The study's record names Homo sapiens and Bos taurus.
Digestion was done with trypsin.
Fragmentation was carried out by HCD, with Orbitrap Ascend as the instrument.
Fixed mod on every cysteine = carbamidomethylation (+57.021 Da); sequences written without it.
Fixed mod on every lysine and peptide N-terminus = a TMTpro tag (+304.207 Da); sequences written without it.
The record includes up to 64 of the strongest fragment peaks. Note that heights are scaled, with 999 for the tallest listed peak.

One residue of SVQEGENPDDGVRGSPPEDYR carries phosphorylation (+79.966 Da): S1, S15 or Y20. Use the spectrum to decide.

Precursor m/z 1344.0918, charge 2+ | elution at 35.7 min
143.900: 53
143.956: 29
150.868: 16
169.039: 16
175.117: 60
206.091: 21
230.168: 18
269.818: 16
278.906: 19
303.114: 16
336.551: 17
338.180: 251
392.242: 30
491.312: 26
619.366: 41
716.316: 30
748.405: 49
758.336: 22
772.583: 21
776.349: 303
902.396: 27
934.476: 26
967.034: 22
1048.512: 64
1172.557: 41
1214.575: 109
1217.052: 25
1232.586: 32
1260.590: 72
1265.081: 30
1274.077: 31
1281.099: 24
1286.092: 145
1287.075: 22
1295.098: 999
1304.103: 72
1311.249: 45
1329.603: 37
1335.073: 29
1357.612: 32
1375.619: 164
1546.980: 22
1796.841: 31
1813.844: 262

The site of modification is S15; the peptide is SVQEGENPDDGVRGS[Phospho]PPEDYR. Take y2 at 338.180 and y6 at 776.349: this evidence fits S15 and not Y20. Ion evidence (b7 at 1048.512, b9 at 1260.590 and b10 at 1375.619) fits S15, not S1.

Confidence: secure, 99%
Labelled peaks: 175.117 [y1]; 338.180 [y2]; 776.349 [y6]; 392.242 [b1]; 491.312 [b2]; 619.366 [b3]; 748.405 [b4]; 934.476 [b6]; 1048.512 [b7]; 1260.590 [b9]; 1375.619 [b10]; 758.336 [y6-H2O]; 902.396 [y8-H3PO4]; 1214.575 [y11-H3PO4]; 1329.603 [y12-H3PO4]; 1357.612 [b10-H2O]; 1813.844 [b15-H3PO4]; 1295.098 [precursor-H3PO4++]; 1335.073 [precursor-H2O++]